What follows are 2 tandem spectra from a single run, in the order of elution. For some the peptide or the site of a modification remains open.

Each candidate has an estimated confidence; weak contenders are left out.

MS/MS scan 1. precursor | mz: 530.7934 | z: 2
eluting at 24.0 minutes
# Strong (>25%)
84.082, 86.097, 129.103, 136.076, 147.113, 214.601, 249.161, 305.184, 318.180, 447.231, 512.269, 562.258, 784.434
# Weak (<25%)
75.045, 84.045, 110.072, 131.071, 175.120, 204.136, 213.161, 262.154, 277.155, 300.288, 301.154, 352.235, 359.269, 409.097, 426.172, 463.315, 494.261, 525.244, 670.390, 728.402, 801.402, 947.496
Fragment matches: {"84.082": "imm(K-NH3)", "86.097": "imm(L/I)", "110.072": "imm(H)", "129.103": "y1-H2O", "136.076": "imm(Y)", "147.113": "y1", "213.161": "int VI", "249.161": "a2", "277.155": "b2", "359.269": "y3", "426.172": "int NSSH", "670.390": "y6", "784.434": "y7", "947.496": "y8"}
Matches:
1. LYNSSHVIK	good, 95%
Calculated mass: 1059.5713 Da
Error: +0.9 ppm
Precursor neutral mass: 1059.572 Da

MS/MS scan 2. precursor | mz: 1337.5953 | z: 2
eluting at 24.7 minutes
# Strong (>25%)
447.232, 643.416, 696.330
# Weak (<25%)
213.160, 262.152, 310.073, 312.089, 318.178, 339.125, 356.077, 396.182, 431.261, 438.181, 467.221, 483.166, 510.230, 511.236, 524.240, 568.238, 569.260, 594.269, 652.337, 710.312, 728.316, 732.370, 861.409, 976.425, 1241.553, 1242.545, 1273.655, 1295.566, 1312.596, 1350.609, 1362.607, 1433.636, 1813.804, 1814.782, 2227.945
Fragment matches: nothing assigned
Matches: no confident match
Precursor neutral mass: 2673.176 Da

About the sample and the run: In terms of species, the sample is from Plasmodium falciparum 3D7. Formaldehyde cross-linked ring-stage parasites, nuclear chromatin sonicated, anti-HA immunoprecipitation of dCas9-3HA, on-bead trypsin/LysC digestion, C18 StageTip desalting; nanoLC-MS/MS data-dependent label-free on Q Exactive HF-X. Conditions of this sample: strain: 3D7. Digestion was done with trypsin. The spectra come from Q Exactive HF-X, and fragmentation was by HCD.